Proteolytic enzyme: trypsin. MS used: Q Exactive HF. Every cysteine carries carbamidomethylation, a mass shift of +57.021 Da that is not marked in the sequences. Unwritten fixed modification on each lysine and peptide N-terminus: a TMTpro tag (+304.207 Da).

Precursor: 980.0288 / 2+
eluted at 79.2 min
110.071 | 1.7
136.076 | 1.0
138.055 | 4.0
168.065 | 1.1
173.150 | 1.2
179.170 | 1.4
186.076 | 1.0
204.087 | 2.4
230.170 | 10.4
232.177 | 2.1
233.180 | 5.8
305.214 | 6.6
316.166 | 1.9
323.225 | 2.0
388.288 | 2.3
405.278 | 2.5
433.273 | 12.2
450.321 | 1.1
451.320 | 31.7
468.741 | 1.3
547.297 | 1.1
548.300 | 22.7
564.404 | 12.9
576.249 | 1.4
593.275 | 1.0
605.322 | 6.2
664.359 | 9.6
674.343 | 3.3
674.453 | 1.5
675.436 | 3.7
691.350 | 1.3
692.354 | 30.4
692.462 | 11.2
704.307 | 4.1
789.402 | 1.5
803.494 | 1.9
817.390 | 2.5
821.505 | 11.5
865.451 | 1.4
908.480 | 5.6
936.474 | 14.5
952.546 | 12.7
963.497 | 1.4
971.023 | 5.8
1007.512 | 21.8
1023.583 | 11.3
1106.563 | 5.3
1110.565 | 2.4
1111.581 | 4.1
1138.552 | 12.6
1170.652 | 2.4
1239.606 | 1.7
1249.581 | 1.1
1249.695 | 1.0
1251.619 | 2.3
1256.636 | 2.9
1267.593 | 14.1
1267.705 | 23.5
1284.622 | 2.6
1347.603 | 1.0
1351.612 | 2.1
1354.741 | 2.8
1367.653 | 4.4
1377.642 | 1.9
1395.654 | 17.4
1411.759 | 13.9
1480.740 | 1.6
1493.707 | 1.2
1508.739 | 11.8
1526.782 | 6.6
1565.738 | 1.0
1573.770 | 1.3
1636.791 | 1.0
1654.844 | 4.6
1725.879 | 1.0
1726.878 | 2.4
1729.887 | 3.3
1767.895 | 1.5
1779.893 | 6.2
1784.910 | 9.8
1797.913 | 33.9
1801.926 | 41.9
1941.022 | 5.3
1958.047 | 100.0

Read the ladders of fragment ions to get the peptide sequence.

Neutral precursor mass: 1958.043 Da, from m/z 980.0288 at charge 2+.

y series read C-terminus first; origin at water plus a proton (19.018):
y1 451.320: +432.302 = K(+304.21)
y2 564.404: +113.084 = L/I
y3 692.462: +128.058 = Q
y4 821.505: +129.043 = E
y5 952.546: +131.041 = M
y6 1023.583: +71.037 = A
y7 1170.652: +147.069 = F
y8 1267.705: +97.053 = P
y9 1354.741: +87.036 = S
y10 1411.759: +57.018 = G
y11 1526.782: +115.023 = D
Delta mass, final y ion to intact peptide (MH+): 432.27 = Q with the terminal +304.21

b ladder from the N-terminus, baseline proton = 1.007:
b1 433.273: +432.266 = Q with the terminal +304.21
b2 548.300: +115.027 = D
b3 605.322: +57.022 = G
b4 692.354: +87.032 = S
b5 789.402: +97.048 = P
b6 936.474: +147.072 = F
b7 1007.512: +71.038 = A
b8 1138.552: +131.040 = M
b9 1267.593: +129.041 = E
b10 1395.654: +128.061 = Q
b11 1508.739: +113.085 = L/I
From the final b ion to the full peptide (MH+, water subtracted): 432.30 = K(+304.21)

QDGSPFAMEQIK is the matched peptide, and its calculated mass is 1958.043 Da. Note that the steps do not separate L from I.

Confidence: secure, 99%
Peak annotations: whole tag = 305.214; internal PFA = 316.166; a1 = 405.278; b1 = 433.273; y1 = 451.320; b2 = 548.300; y2 = 564.404; internal PFAME = 576.249; b3 = 605.322; a4 = 664.359; b4-H2O = 674.343; y3-H2O = 674.453; y3-NH3 = 675.436; b4 = 692.354; y3 = 692.462; internal PFAMEQ = 704.307; b5 = 789.402; y4-H2O = 803.494; y4 = 821.505; a6 = 908.480; b6 = 936.474; y5 = 952.546; precursor-H2O(2+) = 971.023; b7 = 1007.512; y6 = 1023.583; b8 = 1138.552; y7 = 1170.652; a9 = 1239.606; b9-H2O = 1249.581; y8-H2O = 1249.695; b9 = 1267.593; y8 = 1267.705; y9 = 1354.741; a10 = 1367.653; b10-H2O = 1377.642; b10 = 1395.654; y10 = 1411.759; a11 = 1480.740; b11 = 1508.739; y11 = 1526.782